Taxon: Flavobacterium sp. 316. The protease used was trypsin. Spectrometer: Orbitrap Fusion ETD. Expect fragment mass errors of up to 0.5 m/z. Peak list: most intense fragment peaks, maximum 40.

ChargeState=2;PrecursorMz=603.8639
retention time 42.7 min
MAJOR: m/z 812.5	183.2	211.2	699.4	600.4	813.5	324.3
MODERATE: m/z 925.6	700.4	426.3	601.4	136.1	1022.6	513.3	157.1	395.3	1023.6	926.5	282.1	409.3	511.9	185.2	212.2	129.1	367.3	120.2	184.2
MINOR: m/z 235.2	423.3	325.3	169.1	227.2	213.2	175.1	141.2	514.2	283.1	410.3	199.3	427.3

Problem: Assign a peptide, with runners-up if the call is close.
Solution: LAPLIVSSPGPR
Confidence in the match: almost certain, 99%

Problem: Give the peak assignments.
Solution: 175.1 = y1 | 426.3 = y4 | 513.3 = y5 | 600.4 = y6 | 699.4 = y7 | 812.5 = y8 | 925.6 = y9 | 1022.6 = y10 | 511.9 = y10++ | 185.2 = b2 | 282.1 = b3 | 395.3 = b4 | 409.3 = y4-NH3 | 367.3 = a4 | 157.1 = y1-H2O or a2 | 410.3 = y4-NH3 iso1 | 427.3 = y4 iso1 | 514.2 = y5 iso1 | 601.4 = y6 iso1 | 700.4 = y7 iso1 | 813.5 = y8 iso1 | 926.5 = y9 iso1 | 1023.6 = y10 iso1